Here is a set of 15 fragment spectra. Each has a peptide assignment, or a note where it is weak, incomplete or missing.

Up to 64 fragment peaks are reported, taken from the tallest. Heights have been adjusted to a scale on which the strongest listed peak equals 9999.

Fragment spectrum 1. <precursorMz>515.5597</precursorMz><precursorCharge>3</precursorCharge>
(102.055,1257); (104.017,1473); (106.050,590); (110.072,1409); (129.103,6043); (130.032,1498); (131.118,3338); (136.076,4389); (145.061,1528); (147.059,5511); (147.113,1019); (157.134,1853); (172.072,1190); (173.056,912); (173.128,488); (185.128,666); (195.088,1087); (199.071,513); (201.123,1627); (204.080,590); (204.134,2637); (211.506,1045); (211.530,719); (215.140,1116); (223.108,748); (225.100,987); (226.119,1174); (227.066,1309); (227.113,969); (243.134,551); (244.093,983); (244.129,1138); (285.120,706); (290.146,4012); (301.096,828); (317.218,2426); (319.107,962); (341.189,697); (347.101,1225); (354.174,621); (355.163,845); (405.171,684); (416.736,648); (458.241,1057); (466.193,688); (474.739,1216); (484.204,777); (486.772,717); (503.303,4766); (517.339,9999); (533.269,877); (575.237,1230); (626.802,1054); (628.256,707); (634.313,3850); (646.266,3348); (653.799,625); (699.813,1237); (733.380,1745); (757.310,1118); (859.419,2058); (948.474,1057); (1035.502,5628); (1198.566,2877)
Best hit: N[+0.9840]GC[+71.0371]YSGSAVTKDDR [90%]
Organism: Bacillus subtilis
Fragment matches: 290.146: y2, 405.171: y3, 533.269: y4, 634.313: y5, 733.380: y6, 948.474: y9, 474.739: y9²⁺, 1035.502: y10, 1198.566: y11, 173.056: b2, 347.101: b3, 145.061: a2, 319.107: a3, 136.076: imm Y

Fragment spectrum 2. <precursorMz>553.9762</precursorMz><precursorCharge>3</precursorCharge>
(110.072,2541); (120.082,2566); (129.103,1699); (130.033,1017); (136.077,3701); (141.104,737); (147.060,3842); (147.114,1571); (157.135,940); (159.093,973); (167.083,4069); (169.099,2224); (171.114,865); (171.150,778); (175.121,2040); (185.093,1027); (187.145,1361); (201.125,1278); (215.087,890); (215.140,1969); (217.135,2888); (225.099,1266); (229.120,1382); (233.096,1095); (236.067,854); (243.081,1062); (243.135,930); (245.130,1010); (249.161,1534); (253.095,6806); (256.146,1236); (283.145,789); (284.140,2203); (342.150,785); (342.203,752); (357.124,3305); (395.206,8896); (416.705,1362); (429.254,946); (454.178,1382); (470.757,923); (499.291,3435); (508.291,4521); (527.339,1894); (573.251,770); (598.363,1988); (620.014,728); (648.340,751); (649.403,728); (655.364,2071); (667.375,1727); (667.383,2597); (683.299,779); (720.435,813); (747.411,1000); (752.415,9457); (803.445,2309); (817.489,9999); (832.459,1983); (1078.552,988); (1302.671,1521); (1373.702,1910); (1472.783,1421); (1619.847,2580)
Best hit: KAEAVVC[+71.0371]APALFLEK [80%]; else anything else [20%]
Fragment matches: 147.114: y1, 649.403: y5, 720.435: y6, 817.489: y7, 499.291: b5, 598.363: b6, 470.757: b9²⁺, 129.103: y1-H2O, 120.082: imm F

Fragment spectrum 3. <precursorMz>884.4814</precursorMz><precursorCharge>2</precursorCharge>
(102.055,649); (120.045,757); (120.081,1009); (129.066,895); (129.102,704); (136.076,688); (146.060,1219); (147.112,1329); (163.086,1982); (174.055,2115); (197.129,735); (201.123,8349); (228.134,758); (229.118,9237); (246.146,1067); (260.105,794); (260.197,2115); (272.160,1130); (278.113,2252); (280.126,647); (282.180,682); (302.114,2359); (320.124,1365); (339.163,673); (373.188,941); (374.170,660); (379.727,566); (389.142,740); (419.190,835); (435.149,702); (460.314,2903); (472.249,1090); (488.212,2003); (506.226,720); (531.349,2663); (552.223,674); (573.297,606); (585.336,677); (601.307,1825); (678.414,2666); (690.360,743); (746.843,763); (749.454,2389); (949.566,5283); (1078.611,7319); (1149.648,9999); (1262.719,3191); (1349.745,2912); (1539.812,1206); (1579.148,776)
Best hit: VEW[Trp->Kynurenin]SLAESLAFASILK [90%]
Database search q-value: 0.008 | Organism: Bacillus subtilis
Fragment matches: 147.112: y1, 260.197: y2, 460.314: y4, 531.349: y5, 678.414: y6, 749.454: y7, 949.566: y9, 1078.611: y10, 1149.648: y11, 1262.719: y12, 1349.745: y13, 1539.812: y14, 229.118: b2, 419.190: b3, 506.226: b4, 129.102: y1-H2O, 488.212: b4-H2O, 601.307: b5-H2O, 201.123: a2, 260.105: internal W[Trp->Kynurenin]S-H2O, 272.160: internal SLA, 278.113: internal W[Trp->Kynurenin]S, 302.114: internal EW[Trp->Kynurenin]-H2O, 320.124: internal EW[Trp->Kynurenin], 102.055: imm E, 120.081: imm F

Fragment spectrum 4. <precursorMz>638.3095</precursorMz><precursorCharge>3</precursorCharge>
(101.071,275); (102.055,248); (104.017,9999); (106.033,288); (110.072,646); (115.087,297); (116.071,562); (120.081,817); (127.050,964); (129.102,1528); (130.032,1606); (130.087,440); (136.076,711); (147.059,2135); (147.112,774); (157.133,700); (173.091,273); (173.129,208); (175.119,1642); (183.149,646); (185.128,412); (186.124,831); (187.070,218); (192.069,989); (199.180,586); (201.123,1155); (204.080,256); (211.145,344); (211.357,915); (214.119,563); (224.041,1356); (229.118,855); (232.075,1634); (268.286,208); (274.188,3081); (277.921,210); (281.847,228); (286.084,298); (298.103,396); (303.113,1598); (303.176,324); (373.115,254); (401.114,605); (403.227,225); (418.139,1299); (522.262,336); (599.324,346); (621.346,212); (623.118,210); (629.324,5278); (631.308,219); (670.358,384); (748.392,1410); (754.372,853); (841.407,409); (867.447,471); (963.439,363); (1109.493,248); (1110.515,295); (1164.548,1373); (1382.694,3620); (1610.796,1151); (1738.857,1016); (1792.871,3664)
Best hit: C[+71.0371]GADIPIEE[+14.0157]RDPEEVR [15%]; else C[+71.0371]GADIPIEER[+14.0157]DPEEVR [10%]; else C[+71.0371]GADIPIEERD[+14.0157]PEEVR [10%]; else anything else [65%]
Positional isomers that this scan does not fully resolve.
Fragment matches, assuming the first: 175.119: y1, 274.188: y2, 403.227: y3, 629.324: y5, 522.262: y8²⁺, 1382.694: y11, 748.392: y12²⁺, 1610.796: y13, 1738.857: y15, 232.075: b2, 303.113: b3, 418.139: b4, 147.059: a1, 204.080: a2, 754.372: internal PIEE[+14.0157]RD, 102.055: imm E

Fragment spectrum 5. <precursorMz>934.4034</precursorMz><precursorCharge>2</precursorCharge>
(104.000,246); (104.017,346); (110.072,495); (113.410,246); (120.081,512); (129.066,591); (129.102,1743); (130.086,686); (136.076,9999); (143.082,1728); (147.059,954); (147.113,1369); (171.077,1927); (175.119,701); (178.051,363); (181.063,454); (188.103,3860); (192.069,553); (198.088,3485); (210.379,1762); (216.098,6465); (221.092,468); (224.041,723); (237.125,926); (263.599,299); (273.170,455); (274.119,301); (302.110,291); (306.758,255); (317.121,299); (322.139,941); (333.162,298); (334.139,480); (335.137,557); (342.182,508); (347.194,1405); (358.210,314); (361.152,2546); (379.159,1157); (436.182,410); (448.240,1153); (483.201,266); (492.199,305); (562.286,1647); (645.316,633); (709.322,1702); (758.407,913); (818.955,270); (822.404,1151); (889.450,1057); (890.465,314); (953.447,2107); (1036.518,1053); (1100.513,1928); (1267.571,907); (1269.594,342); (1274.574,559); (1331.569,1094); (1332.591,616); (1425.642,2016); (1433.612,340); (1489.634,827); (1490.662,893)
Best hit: NTYGTGC[+71.0371]FMLM[+15.9949]NTGE[+14.0157]K [40%]; else anything else [60%]
Fragment matches: 147.113: y1, 347.194: y3, 448.240: y4, 562.286: y5, 709.322: y6, 822.404: y7, 953.447: y8, 1100.513: y9, 1274.574: y10, 1331.569: y11, 1489.634: y13, 216.098: b2, 379.159: b3, 436.182: b4, 129.102: y1-H2O, 130.086: y1-NH3, 758.407: y7-CH4SO, 889.450: y8-CH4SO, 1036.518: y9-CH4SO, 1425.642: y13-CH4SO, 198.088: b2-H2O, 361.152: b3-H2O, 188.103: a2, 221.092: internal YG, 322.139: internal TYG, 120.081: imm F, 136.076: imm Y

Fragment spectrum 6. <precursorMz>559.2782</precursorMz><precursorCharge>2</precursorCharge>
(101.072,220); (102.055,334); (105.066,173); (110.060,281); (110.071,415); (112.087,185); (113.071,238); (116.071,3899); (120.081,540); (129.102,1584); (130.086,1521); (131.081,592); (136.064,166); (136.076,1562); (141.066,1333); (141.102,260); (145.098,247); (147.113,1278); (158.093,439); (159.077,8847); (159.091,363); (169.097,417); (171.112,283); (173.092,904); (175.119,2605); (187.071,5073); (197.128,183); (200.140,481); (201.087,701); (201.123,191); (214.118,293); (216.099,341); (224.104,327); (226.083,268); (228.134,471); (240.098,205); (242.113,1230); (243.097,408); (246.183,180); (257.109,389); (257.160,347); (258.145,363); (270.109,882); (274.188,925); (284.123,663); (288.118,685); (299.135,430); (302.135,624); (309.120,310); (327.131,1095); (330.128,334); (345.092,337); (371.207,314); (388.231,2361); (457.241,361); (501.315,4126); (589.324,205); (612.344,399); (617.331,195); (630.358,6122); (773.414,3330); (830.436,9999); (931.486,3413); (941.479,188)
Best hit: DATGE[Methyl]ELNVR [90%]
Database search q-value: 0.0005 | Organism: Bacillus subtilis
Fragment matches: 175.119: y1, 274.188: y2, 388.231: y3, 501.315: y4, 630.358: y5, 773.414: y6, 830.436: y7, 931.486: y8, 187.071: b2, 288.118: b3, 158.093: y1-NH3, 257.160: y2-NH3, 371.207: y3-NH3, 612.344: y5-H2O, 457.241: y8-H2O²⁺, 270.109: b3-H2O, 327.131: b4-H2O, 159.077: a2, 145.098: internal AT-CO, 173.092: internal AT, 200.140: internal LN-CO, 201.087: internal GE[Methyl], 214.118: internal NV, 228.134: internal LN, 284.123: internal TGE[Methyl]-H2O, 302.135: internal TGE[Methyl], 330.128: internal GE[Methyl]E, 102.055: imm E, 112.087: imm R-NH3

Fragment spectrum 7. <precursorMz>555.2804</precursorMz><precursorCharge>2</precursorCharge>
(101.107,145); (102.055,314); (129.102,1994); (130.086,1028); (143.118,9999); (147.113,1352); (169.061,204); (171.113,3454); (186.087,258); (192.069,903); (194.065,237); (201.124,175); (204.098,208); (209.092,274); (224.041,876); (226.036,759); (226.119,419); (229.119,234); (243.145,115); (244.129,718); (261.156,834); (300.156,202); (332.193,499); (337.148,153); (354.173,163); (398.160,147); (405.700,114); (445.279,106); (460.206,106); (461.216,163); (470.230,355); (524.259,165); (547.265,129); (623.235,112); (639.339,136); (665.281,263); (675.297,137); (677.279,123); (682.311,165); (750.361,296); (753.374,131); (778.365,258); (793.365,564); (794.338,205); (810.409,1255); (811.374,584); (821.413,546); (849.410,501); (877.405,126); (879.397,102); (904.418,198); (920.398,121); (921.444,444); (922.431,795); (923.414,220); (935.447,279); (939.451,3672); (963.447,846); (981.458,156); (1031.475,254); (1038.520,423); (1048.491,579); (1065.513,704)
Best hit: unassigned

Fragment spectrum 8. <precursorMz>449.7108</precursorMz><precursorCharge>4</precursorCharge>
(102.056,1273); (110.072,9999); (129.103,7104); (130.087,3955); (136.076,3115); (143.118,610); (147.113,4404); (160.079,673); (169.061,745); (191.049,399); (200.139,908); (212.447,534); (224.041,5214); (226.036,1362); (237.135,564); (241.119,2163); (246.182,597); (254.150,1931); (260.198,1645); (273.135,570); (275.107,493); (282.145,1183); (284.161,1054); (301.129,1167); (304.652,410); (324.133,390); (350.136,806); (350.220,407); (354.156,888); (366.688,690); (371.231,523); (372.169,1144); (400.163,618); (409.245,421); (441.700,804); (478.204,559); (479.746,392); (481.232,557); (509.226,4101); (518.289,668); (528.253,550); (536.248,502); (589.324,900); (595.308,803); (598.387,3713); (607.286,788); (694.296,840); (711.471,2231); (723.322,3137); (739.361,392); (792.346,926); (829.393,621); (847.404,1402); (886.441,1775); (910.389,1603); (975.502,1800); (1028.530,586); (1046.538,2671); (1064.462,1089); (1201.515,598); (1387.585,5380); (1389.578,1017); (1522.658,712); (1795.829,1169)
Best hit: no reliable match

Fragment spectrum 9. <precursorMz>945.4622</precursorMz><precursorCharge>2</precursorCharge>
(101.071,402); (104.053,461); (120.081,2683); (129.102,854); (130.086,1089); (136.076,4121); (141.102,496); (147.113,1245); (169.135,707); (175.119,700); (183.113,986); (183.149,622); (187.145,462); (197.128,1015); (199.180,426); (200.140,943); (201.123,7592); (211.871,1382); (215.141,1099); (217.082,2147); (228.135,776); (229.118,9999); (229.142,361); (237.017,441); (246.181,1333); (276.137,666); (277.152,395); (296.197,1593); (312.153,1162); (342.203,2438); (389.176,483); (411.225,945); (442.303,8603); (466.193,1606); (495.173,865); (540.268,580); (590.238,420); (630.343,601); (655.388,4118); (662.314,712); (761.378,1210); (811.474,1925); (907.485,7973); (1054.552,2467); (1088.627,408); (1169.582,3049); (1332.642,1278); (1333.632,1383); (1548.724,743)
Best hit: DLLSEYDFPGD[Dehydrated]DVPVVK [45%]; else DLLSEYDFPGDD[Dehydrated]VPVVK [45%]; else anything else [10%]
Positional isomers that this scan does not fully resolve.
Organism: Bacillus subtilis
Fragment matches, assuming the first: 147.113: y1, 246.181: y2, 442.303: y4, 907.485: y9, 1054.552: y10, 1169.582: y11, 1332.642: y12, 1548.724: y14, 229.118: b2, 342.203: b3, 129.102: y1-H2O, 130.086: y1-NH3, 411.225: b4-H2O, 540.268: b5-H2O, 201.123: a2, 169.135: internal VP-CO, 197.128: internal VP, 217.082: internal SE, 296.197: internal VPV, 312.153: internal DVP, 466.193: internal PGD[Dehydrated]DV, 495.173: internal SEYD, 120.081: imm F, 136.076: imm Y

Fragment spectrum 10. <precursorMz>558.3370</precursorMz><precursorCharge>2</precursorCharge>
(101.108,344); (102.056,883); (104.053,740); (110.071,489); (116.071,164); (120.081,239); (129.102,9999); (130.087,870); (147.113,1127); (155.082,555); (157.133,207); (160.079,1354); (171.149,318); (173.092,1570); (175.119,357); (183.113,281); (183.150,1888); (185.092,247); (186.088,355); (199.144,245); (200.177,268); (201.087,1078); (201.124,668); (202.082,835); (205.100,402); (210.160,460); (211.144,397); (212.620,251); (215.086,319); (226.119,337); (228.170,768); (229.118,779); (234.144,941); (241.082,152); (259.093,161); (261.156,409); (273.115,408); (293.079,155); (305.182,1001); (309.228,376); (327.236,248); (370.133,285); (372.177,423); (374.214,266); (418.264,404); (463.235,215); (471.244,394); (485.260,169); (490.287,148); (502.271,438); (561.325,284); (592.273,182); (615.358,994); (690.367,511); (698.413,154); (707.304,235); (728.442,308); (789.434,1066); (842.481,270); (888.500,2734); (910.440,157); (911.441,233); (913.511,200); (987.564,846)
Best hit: KVVVEE[Methyl]IASK [85%]; else KVVVE[Methyl]EIASK [5%]
Positional isomers that this scan does not fully resolve.
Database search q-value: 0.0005 | Organism: Bacillus subtilis
Fragment matches, assuming the first: 147.113: y1, 234.144: y2, 305.182: y3, 418.264: y4, 561.325: y5, 690.367: y6, 789.434: y7, 888.500: y8, 987.564: y9, 228.170: b2, 327.236: b3, 698.413: b6, 129.102: y1-H2O, 130.087: y1-NH3, 210.160: b2-H2O, 211.144: b2-NH3, 309.228: b3-H2O, 101.108: a1, 200.177: a2, 372.177: internal VEE[Methyl], 471.244: internal VVEE[Methyl], 485.260: internal VEE[Methyl]I, 102.056: imm E

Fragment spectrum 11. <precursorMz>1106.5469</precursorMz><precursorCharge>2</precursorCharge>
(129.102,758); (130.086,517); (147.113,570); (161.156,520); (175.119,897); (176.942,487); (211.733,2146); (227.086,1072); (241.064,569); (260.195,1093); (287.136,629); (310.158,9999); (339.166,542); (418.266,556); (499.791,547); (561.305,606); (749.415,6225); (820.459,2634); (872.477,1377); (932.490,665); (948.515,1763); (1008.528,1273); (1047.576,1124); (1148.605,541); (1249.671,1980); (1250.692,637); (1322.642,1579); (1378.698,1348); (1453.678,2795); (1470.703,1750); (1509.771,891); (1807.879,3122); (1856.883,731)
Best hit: INEAM[Oxidation]KMETTVQAPFSGTIK [80%]; else INEAMKM[Oxidation]ETTVQAPFSGTIK [10%]
Positional isomers that this scan does not fully resolve.
Organism: Bacillus subtilis
Fragment matches, assuming the first: 147.113: y1, 260.195: y2, 418.266: y4, 749.415: y7, 820.459: y8, 948.515: y9, 1047.576: y10, 1249.671: y12, 1378.698: y13, 1509.771: y14, 129.102: y1-H2O, 130.086: y1-NH3, 339.166: b3-H2O

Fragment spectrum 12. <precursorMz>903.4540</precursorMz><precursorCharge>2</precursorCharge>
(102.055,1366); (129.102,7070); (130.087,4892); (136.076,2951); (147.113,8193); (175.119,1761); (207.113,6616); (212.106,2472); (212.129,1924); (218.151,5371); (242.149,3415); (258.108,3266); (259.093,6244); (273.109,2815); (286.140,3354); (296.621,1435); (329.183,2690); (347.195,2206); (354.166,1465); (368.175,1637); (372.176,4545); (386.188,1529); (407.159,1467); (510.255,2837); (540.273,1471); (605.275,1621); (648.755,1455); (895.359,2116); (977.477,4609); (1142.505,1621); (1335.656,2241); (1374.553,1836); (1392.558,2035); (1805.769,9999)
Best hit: not identified

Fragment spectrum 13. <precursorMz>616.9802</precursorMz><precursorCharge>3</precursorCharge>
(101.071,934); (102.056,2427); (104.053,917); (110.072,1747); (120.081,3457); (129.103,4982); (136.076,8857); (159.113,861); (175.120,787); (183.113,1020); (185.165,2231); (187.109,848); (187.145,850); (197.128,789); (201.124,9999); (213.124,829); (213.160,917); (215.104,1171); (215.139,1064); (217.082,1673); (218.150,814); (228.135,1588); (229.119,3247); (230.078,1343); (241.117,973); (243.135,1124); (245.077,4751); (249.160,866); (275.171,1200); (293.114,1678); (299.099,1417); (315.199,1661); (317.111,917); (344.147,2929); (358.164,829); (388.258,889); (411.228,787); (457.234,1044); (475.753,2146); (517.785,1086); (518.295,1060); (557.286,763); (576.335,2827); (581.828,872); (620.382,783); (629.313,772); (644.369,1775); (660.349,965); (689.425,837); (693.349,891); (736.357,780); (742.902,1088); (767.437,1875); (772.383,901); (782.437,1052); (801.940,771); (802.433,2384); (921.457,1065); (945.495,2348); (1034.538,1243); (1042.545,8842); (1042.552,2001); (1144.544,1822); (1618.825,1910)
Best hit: FMC[+71.0371]LVAAPE[+14.0157]GVEELQK [35%]; else anything else [65%]
Fragment matches: 275.171: y2, 388.258: y3, 802.433: y7, 945.495: y8, 1042.545: y9, 557.286: y10²⁺, 736.357: b6, 129.103: y1-H2O, 629.313: y5-NH3, 101.071: imm Q, 102.056: imm E, 104.053: imm M, 120.081: imm F

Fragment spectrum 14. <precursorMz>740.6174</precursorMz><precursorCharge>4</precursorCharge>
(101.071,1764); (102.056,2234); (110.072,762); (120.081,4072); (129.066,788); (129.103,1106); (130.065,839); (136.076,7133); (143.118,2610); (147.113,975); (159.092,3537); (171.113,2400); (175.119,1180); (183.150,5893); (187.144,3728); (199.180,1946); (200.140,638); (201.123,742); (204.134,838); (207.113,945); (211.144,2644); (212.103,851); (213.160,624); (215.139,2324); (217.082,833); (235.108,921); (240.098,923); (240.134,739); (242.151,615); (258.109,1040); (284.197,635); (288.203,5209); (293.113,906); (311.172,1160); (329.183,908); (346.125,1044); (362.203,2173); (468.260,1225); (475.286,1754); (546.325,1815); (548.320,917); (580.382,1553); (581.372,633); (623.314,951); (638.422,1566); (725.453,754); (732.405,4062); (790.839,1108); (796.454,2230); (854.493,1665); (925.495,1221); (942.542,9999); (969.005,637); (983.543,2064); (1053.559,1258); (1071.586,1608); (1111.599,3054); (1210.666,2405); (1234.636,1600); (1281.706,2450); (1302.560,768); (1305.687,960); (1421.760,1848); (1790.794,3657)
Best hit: TLQVDVLWLTPIYDSPQHDN[Deamidated]GYDIR [50%]; else TLQVDVLWLTPIYDSPQ[Deamidated]HDNGYDIR [5%]; else anything else [45%]
Positional isomers that this scan does not fully resolve.
Fragment matches, assuming the first: 175.119: y1, 288.203: y2, 623.314: y5, 1302.560: y11, 790.839: y13²⁺, 1790.794: y15, 215.139: b2, 187.144: a2, 101.071: imm Q, 110.072: imm H, 136.076: imm Y, 159.092: imm W

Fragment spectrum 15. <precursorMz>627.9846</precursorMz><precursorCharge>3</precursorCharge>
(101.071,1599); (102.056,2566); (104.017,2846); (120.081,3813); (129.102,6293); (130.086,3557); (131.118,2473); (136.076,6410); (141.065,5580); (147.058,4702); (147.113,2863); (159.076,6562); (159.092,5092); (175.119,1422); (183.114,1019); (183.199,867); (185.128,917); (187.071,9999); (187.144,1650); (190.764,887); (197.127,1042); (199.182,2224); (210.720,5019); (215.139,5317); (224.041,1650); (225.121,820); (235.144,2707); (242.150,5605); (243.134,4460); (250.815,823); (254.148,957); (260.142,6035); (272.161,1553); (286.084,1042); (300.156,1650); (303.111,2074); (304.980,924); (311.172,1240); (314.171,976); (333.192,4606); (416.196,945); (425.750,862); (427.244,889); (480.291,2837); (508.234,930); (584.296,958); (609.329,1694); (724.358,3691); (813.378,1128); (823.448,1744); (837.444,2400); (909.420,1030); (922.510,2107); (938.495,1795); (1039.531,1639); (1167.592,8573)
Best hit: GELQC[+71.0371]IGATTLDEYR[+14.0157]K [35%]; else anything else [65%]
Fragment matches: 147.113: y1, 480.291: y3, 609.329: y4, 724.358: y5, 837.444: y6, 938.495: y7, 1039.531: y8, 1167.592: y10, 584.296: y10²⁺, 187.071: b2, 300.156: b3, 129.102: y1-H2O, 130.086: y1-NH3, 159.076: a2, 272.161: a3, 242.150: internal IGA, 416.196: internal LQC[+71.0371], 101.071: imm Q, 102.056: imm E, 136.076: imm Y

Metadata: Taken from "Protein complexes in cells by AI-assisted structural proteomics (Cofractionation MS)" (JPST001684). Sampled organism(s): Bacillus subtilis subsp. subtilis str. 168. The peptides result from digestion with trypsin. Recorded on Q Exactive.